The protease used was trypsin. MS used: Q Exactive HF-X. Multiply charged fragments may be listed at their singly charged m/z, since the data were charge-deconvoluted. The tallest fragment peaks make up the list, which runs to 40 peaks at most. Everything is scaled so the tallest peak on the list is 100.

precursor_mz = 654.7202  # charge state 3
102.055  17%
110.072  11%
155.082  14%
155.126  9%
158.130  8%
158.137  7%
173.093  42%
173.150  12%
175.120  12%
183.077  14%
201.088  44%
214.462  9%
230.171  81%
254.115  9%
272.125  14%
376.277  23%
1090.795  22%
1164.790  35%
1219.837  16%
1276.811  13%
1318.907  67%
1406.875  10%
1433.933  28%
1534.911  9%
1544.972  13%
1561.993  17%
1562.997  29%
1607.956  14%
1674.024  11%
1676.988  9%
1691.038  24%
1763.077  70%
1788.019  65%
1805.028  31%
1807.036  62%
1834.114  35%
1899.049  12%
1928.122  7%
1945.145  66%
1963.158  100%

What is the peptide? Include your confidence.
  EAAEQDVEK[TMT6plex]K[TMT6plex]K[TMT6plex]: 99%

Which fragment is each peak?
376.277 y1; 1090.795 y3; 1219.837 y4; 1318.907 y5; 1433.933 y6; 1561.993 y7; 1691.038 y8; 201.088 b2; 272.125 b3; 1544.972 y7-NH3; 1674.024 y8-NH3; 183.077 b2-H2O; 254.115 b3-H2O; 102.055 a1; 173.093 a2; 230.171 whole tag; 1562.997 y7 M+1

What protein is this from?
Large ribosomal subunit protein eL13 (RPL13, P26373), residues 201 to 211.

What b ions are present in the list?
b2 and b3.

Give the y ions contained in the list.
y1, y3, y4, y5, y6, y7 and y8.

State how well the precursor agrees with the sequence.
-0.7 ppm, based on a calculated m/z of 654.7207.